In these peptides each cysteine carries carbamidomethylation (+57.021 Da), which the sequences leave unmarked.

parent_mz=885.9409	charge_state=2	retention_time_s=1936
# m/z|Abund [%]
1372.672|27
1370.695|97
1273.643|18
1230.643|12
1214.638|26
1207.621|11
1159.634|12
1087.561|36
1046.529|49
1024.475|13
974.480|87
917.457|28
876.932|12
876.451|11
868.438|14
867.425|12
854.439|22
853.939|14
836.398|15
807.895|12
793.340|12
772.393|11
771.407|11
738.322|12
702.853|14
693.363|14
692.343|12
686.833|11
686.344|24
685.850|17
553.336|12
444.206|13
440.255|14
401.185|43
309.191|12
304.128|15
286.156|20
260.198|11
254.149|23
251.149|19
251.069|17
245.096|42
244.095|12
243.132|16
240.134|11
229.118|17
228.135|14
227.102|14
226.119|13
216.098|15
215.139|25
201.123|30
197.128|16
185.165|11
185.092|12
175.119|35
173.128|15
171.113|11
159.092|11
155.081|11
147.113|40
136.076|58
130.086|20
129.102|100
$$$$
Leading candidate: VGPM(ox)PWLGPQTEDSIK
Certainty: confident, 99%
Modified residues: oxidation on M4
Calculated monoisotopic mass: 1769.8658 Da
Precursor mass error: +0.8 ppm
Share of listed intensity explained: 52%
Cleavages seen: 11 of 15
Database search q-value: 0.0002
Assigned peaks:
a2	129.102
y1-NH3	130.086
y1	147.113
GP internal	155.081
W immonium	159.092
LG internal	171.113
SI-CO internal	173.128
SI internal	201.123
PQ internal	226.119
PM(ox) internal	245.096
b3	254.149
y2	260.198
b4	401.185
y12^2+	685.850
y6	692.343
y14^2+	807.895
y15^2+	836.398
precursor-CH4SO^2+	853.939
precursor-CH4SO^2+ iso1	854.439
precursor-H2O^2+	876.932
y8	917.457
y9	974.480
y10	1087.561
y11	1273.643
y12	1370.695

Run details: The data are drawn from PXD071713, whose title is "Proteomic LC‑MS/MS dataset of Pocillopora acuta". This one is from Pocillopora acuta. Proteins were digested with trypsin. Recorded with HCD fragmentation (instrument: Q Exactive HF).